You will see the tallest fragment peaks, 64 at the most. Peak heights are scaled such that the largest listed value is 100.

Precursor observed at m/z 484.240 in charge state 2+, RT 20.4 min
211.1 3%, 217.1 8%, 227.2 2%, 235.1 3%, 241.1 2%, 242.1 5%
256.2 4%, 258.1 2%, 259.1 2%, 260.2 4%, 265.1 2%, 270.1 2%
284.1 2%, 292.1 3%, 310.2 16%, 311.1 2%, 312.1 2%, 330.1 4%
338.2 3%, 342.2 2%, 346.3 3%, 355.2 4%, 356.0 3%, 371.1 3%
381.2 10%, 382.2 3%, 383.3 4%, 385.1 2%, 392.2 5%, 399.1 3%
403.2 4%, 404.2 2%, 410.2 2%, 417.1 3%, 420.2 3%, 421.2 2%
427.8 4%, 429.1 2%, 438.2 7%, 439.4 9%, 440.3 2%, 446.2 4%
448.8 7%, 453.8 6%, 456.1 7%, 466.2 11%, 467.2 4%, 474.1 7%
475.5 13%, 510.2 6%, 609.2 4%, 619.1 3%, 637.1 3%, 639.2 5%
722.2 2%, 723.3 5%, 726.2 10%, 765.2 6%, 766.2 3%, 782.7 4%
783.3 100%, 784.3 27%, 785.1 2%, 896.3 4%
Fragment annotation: 310.2 [y2+ +YK] | 381.2 [y3+ +A] | 510.2 [y4+ +E] | 639.2 [y5+ +E] | 726.2 [y6+ +S] | 783.3 [y7+ +G] | 242.1 [b3+ +ALG] | 292.1 [y2-H2O+] | 475.5 [prec-H2O++] | 382.2 [y3+ 13C] | 784.3 [y7+ 13C]
Potential peptides:
- ALGSEEAYK (0.99)
Modifications: none
Molecular formula: C42H66N10O16
Explained intensity: 50%
Precursor neutral mass: 966.465 Da
Order taken from the database: A1-L2, Y8-K9

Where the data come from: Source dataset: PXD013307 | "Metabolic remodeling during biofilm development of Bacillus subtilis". Derived from Bacillus subtilis subsp. subtilis NCIB 3610 = ATCC 6051 = DSM 10. Experimental condition: strain: NCIB 3610; material: pellicle biofilm cells; time: 28 h. The protein sample was treated with trypsin for digestion. Which fragmentation method? HCD. Fragment masses are of low resolution, good to about 0.5 m/z.